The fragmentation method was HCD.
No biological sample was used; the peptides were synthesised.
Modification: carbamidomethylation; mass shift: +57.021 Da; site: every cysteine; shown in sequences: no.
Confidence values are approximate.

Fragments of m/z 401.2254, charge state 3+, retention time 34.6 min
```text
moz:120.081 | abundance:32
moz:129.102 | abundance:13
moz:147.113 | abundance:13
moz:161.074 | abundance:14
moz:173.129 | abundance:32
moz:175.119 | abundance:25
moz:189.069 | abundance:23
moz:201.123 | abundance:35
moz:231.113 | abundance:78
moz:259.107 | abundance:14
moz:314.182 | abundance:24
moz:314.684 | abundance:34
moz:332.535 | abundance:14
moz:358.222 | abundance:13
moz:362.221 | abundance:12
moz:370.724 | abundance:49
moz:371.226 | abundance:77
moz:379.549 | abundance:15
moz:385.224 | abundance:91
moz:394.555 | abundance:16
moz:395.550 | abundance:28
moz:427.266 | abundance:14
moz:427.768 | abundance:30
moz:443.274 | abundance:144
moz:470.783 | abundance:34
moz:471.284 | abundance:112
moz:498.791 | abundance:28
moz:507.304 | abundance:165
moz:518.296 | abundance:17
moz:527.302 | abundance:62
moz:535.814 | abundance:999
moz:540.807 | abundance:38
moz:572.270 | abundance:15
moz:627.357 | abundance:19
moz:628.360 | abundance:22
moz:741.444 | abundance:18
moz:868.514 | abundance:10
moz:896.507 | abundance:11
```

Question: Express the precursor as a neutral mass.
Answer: Computed: 1200.654 Da. Method: (m/z − 1.00728) × 3.

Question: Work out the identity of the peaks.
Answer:
161.07 → a2
175.12 → y1
189.07 → b2
358.22 → y5(2+)
395.55 → precursor-NH3(3+)
443.27 → y7(2+)
498.79 → y8-NH3(2+)
507.30 → y8(2+)
527.30 → y9-NH3(2+)
535.81 → y9(2+)
868.51 → y7-NH3

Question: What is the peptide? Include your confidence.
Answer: MGQGLWRVVR (firm)

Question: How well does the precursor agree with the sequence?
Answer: -0.5 ppm, based on a calculated m/z of 401.2256.